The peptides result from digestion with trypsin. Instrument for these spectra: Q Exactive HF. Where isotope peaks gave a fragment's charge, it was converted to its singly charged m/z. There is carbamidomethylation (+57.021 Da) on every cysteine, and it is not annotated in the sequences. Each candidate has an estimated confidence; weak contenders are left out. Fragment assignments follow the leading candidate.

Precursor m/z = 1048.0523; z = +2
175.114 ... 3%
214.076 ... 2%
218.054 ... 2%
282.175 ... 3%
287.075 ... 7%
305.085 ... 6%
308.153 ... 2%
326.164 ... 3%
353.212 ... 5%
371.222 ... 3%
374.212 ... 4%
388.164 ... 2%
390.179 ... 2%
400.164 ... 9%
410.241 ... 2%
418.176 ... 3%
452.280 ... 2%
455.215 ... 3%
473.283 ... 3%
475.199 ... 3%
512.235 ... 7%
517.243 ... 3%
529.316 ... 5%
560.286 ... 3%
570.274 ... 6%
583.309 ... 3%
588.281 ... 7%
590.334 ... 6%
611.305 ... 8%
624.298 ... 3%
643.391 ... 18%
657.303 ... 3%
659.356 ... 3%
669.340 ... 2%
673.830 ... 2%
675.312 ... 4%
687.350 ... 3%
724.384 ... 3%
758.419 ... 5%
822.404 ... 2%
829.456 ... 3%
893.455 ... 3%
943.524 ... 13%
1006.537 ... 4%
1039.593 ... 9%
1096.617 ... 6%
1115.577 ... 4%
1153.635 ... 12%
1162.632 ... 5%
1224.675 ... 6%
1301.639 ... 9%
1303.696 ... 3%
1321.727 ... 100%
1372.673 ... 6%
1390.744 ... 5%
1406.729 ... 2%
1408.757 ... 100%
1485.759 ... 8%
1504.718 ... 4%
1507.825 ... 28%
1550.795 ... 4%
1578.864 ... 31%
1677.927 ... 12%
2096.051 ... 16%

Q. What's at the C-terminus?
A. Arginine, i.e. R.

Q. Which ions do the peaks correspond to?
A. {"y3 +QAR": 374.212, "y4 +V": 473.283, "y6 +AV": 643.391, "y7 +D": 758.419, "y8 +A": 829.456, "y10 +PL": 1039.593, "y11 +G": 1096.617, "y12 +G": 1153.635, "y13 +A": 1224.675, "y14 +P": 1321.727, "y15 +S": 1408.757, "y16 +V": 1507.825, "y17 +A": 1578.864, "y18 +V": 1677.927, "b4": 418.176, "b5 +V": 517.243, "b6 +A": 588.281, "b7 +V": 687.350, "y15-H2O": 1390.744, "b4-H2O": 400.164, "b6-H2O": 570.274, "b7-H2O": 669.340, "a4": 390.179, "a6": 560.286, "a7": 659.356}

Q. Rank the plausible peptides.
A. GCSIVAVSPAGGPLADAVVQAR
Est. probability: 99%

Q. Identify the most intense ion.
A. The ion at m/z 1321.727 is y14, corresponding to the last 14 residues (PAGGPLADAVVQAR), charge 1+.

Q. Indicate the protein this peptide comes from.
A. Bifunctional phosphoglucose/phosphomannose isomerase (SRIMR7_25100, A0ABY3ZAF5), residues 134 to 155.